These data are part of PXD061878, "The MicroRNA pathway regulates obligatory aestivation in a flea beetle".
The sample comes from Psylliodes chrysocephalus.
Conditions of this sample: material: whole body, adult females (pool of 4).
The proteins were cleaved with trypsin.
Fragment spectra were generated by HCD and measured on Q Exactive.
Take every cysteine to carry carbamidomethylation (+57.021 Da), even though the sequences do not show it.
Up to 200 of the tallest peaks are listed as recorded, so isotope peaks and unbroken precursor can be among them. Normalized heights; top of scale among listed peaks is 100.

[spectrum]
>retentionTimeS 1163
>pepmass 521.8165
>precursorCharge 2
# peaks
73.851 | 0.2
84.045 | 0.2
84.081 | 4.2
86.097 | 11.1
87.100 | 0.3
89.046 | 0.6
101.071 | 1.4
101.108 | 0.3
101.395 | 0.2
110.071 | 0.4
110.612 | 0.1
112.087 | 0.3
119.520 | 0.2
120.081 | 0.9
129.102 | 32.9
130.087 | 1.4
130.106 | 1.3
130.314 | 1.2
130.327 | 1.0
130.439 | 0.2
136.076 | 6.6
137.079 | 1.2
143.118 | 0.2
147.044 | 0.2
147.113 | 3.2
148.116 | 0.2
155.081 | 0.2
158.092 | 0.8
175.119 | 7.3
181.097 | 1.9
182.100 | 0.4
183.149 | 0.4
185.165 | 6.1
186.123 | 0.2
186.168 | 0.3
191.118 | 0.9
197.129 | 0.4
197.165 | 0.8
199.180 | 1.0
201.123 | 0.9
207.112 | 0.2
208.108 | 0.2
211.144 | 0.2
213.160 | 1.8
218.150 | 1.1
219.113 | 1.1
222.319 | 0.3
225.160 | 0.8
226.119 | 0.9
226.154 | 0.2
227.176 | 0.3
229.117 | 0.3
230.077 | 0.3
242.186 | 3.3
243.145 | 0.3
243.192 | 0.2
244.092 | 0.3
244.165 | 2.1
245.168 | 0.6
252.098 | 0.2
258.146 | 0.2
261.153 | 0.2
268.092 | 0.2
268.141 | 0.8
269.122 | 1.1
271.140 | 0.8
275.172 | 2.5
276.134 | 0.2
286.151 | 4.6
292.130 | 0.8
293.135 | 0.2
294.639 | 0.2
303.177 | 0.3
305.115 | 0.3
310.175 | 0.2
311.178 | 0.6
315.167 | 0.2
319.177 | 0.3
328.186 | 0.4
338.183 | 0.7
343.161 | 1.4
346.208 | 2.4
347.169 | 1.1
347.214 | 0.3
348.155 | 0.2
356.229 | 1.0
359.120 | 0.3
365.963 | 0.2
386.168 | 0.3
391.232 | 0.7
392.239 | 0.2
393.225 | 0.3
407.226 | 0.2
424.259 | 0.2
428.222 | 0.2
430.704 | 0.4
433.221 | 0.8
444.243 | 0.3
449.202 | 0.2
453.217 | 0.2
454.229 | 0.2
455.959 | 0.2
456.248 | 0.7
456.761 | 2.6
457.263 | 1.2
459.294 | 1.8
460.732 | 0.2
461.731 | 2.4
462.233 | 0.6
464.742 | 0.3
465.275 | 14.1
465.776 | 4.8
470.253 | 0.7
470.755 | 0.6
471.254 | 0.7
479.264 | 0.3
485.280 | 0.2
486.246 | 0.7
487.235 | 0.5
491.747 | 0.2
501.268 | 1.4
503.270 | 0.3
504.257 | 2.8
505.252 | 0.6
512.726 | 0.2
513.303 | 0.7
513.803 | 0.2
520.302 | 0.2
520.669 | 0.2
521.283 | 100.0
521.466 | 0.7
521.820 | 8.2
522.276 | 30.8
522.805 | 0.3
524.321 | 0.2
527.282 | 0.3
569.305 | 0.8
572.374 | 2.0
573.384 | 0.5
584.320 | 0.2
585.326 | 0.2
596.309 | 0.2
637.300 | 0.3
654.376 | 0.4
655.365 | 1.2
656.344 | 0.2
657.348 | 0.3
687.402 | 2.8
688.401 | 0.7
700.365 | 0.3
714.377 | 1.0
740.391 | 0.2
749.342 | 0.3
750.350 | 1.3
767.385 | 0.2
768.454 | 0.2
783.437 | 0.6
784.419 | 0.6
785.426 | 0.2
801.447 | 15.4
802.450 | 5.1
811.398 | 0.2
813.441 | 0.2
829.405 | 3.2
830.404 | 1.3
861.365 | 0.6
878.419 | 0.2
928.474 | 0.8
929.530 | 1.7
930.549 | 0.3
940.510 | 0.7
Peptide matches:
- KILNDLQAK | 0.80
- IKLNDLQAK | 0.10
- KINLDLQAK | 0.05
These differ by one swap of neighbours.
Neutral mass: 1041.618 Da
Matched peaks for the first candidate: 84.05 immonium Q-NH3 | 84.08 immonium K-NH3 | 86.10 immonium L/I | 87.10 immonium L/I isotope | 101.07 immonium Q | 101.11 a1 | 129.10 y1-H2O | 130.09 y1-NH3 | 130.11 y1-H2O isotope | 147.11 y1 | 148.12 y1 isotope | 201.12 y2-NH3 | 218.15 y2 | 225.16 b2-NH3 | 226.15 b4-H2O^2+ | 242.19 b2 | 243.19 b2 isotope | 343.16 LND internal | 346.21 y3 | 347.21 y3 isotope | 456.25 ILND internal | 459.29 y4 | 513.30 precursor-NH3^2+ | 513.80 precursor-NH3^2+ isotope | 521.82 precursor^2+ | 783.44 y7-H2O | 784.42 y7-NH3 | 785.43 y7-NH3 isotope | 801.45 y7 | 802.45 y7 isotope
Likely co-fragmented peptide: LVDGGVGPEAK [z=2] - 213.16 b2 | 328.19 b3 | 444.24 y4 | 501.27 y5 | 714.38 y8 | 829.41 y9 | 928.47 y10